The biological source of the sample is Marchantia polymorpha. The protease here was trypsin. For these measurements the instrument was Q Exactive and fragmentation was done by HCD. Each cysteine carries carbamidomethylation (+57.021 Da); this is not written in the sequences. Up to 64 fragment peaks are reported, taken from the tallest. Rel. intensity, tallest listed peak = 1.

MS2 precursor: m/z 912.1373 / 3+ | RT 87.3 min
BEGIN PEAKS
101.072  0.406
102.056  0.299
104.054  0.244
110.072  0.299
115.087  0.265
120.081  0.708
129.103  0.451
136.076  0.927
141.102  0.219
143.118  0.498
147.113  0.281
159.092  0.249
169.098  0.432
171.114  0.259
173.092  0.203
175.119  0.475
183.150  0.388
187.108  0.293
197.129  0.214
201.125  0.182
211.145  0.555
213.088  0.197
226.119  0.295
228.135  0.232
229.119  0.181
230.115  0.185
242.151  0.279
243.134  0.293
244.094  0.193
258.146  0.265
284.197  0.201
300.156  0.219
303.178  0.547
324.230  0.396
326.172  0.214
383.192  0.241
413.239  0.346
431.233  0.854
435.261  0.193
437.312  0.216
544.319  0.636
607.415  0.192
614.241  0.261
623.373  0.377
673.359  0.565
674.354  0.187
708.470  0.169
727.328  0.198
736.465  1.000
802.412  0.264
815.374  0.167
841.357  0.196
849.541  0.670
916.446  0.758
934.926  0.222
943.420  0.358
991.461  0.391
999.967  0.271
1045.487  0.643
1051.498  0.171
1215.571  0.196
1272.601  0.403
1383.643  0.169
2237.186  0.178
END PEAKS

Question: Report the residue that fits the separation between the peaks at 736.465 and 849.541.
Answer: Delta = 113.076; match: leucine or isoleucine (L/I) (residue mass 113.084).

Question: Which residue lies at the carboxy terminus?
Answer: Arginine [R].

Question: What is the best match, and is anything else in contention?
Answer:
* LGIEPLILPDSDAQGGLENEEIQQR - high

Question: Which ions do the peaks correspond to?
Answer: y1 at 175.12 | y2 at 303.18 | y3 at 431.23 | y4 at 544.32 | y5 at 673.36 | y6 at 802.41 | y7 at 916.45 | y8 at 1045.49 | y11 at 1272.60 | y17++ at 943.42 | y18++ at 999.97 | b2 at 171.11 | b3 at 284.20 | b4 at 413.24 | b6 at 623.37 | b7 at 736.47 | b8 at 849.54 | y12-NH3 at 1383.64 | y17-NH3++ at 934.93 | y18-NH3++ at 991.46 | a2 at 143.12 | internal PL-CO at 183.15 | internal PL at 211.15 | internal PD at 213.09 | internal GGL at 228.14 | internal IQ at 242.15 | internal IE at 243.13 | internal EN at 244.09 | internal GIE at 300.16 | internal PLI at 324.23 | internal LPD at 326.17 | internal PLIL at 437.31 | internal PDSDAQ at 614.24 | imm(Q) at 101.07 | imm(E) at 102.06

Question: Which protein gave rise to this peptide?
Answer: Protein HIRA (AXG93_285s1180, A0A176VSY3), residues 88 to 112 (not unique: other genes encoding it, 1).